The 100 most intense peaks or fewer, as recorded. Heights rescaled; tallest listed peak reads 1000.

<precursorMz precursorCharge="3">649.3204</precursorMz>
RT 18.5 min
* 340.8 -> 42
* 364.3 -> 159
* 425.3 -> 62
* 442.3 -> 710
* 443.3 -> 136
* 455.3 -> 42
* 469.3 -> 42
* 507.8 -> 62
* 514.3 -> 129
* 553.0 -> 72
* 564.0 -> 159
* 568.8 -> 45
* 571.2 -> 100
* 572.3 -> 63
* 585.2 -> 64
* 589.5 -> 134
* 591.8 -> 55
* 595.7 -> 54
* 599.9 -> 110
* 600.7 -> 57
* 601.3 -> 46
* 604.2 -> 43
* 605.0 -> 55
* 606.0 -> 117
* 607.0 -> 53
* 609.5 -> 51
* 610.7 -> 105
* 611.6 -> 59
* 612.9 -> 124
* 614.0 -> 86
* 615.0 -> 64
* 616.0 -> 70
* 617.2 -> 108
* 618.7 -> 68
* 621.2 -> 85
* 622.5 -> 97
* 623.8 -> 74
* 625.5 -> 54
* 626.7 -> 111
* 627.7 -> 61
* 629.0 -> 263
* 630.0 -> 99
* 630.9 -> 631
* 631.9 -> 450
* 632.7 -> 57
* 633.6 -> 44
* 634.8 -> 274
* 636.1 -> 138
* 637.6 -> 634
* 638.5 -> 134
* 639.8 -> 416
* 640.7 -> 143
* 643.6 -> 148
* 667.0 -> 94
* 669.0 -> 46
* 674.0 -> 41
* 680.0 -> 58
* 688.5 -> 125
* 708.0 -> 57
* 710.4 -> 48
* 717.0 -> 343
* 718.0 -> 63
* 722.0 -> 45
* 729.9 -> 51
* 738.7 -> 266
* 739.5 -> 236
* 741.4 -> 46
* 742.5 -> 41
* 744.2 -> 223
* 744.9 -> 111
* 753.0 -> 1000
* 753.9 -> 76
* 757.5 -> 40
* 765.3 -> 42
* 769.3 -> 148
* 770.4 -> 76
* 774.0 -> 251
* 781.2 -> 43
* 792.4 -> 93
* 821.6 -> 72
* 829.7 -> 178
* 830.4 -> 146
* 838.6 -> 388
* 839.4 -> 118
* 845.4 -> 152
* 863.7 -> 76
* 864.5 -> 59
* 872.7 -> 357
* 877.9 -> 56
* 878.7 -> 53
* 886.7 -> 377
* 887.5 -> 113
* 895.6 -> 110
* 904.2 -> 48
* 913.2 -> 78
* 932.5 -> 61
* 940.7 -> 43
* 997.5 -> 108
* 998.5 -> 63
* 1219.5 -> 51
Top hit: NRENPSAYGTEREPGLR (confidence 99%)
Formula: C80H128N28O29
Bond coverage: 9 of 16
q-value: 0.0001
Neutral mass: 1944.939 Da
Order taken from the database: N1-R2, P5-A7, G9-E11, P14-L16
Explained peaks: y6++ 364.3, y4 442.3, y4 iso1 443.3, y9++ 507.8, b4 514.3, y5 571.2, y10++ 589.5, b11++ 610.7, prec-H2O+++ 643.6, b12++ 688.5, y13++ 717.0, b13++ 753.0, b7 769.3, b7 iso1 770.4, y14++ 774.0, b14-H2O++ 792.4, y15++ 838.6, b16++ 886.7, b8 932.5, b11 1219.5

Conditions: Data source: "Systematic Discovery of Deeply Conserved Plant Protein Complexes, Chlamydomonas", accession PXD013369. Sample species: Chlamydomonas reinhardtii. Sample conditions: run type: fraction series; material: whole cells; fraction: 50. Peptides were produced with trypsin as the protease. Spectra were acquired by CID fragmentation. MS2 resolution: low (0.5 m/z tolerance).